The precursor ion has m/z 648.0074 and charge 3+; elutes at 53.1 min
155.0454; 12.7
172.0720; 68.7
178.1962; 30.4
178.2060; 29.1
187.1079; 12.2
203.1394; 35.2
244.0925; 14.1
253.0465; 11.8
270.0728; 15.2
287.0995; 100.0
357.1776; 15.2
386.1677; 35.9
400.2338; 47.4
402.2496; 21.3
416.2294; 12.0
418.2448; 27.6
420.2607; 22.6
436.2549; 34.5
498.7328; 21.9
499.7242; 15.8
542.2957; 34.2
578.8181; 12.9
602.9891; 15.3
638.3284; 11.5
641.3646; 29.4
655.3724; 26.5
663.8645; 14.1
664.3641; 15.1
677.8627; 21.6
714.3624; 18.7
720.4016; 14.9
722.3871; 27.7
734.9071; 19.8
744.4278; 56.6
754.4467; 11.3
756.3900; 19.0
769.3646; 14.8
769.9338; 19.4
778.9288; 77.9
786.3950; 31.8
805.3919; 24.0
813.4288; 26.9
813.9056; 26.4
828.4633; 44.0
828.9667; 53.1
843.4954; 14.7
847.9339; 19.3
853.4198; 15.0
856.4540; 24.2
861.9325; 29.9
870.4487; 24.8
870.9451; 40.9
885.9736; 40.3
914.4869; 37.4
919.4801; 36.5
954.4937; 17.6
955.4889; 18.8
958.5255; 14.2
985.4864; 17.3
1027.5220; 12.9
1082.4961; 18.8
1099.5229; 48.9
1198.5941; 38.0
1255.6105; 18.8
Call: NGDVIRMPTDVGKDQLLA
Confidence in the match: 99%
PTMs: none
Formula: C82H140N24O28S
Error: +0.7 ppm
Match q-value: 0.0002
Source protein: Granulins domain-containing protein (LOC112296134, A9TQW9)
Organism: Physcomitrium patens
Order not fixed by the main ion series: R6-M7, P8-T9, K13-Q15, L17-A18
Labelled peaks:
155.0454; 12.7 b2-NH3
172.0720; 68.7 b2
178.1962; 30.4 ?
178.2060; 29.1 ?
187.1079; 12.2 ?
203.1394; 35.2 y2
244.0925; 14.1 int. DQ
253.0465; 11.8 ?
270.0728; 15.2 b3-NH3
287.0995; 100.0 b3
357.1776; 15.2 int. DQL
386.1677; 35.9 b4
400.2338; 47.4 ?
402.2496; 21.3 ?
416.2294; 12.0 ?
418.2448; 27.6 ?
420.2607; 22.6 ?
436.2549; 34.5 ?
498.7328; 21.9 ?
499.7242; 15.8 ?
542.2957; 34.2 ?
578.8181; 12.9 y11²⁺
602.9891; 15.3 ?
638.3284; 11.5 b6-NH3
641.3646; 29.4 ?
655.3724; 26.5 ?
663.8645; 14.1 ?
664.3641; 15.1 ?
677.8627; 21.6 ?
714.3624; 18.7 ?
720.4016; 14.9 ?
722.3871; 27.7 y13²⁺
734.9071; 19.8 ?
744.4278; 56.6 y7
754.4467; 11.3 ?
756.3900; 19.0 ?
769.3646; 14.8 b7-NH3
769.9338; 19.4 ?
778.9288; 77.9 y14²⁺
786.3950; 31.8 b7
805.3919; 24.0 b15-NH3²⁺
813.4288; 26.9 ?
813.9056; 26.4 b15²⁺
828.4633; 44.0 y15²⁺
828.9667; 53.1 y15²⁺ M+1
843.4954; 14.7 y8
847.9339; 19.3 ?
853.4198; 15.0 ?
856.4540; 24.2 ?
861.9325; 29.9 b16-NH3²⁺
870.4487; 24.8 b16²⁺
870.9451; 40.9 b16²⁺ M+1
885.9736; 40.3 y16²⁺
914.4869; 37.4 y17²⁺
919.4801; 36.5 ?
954.4937; 17.6 ?
955.4889; 18.8 ?
958.5255; 14.2 y9
985.4864; 17.3 ?
1027.5220; 12.9 ?
1082.4961; 18.8 b10-NH3
1099.5229; 48.9 b10
1198.5941; 38.0 b11
1255.6105; 18.8 b12

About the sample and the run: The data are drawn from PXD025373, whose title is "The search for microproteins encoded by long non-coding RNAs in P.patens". The sample under study is from Physcomitrium patens. Protease digestion: not performed. Instrument: Q Exactive HF; fragmentation: HCD.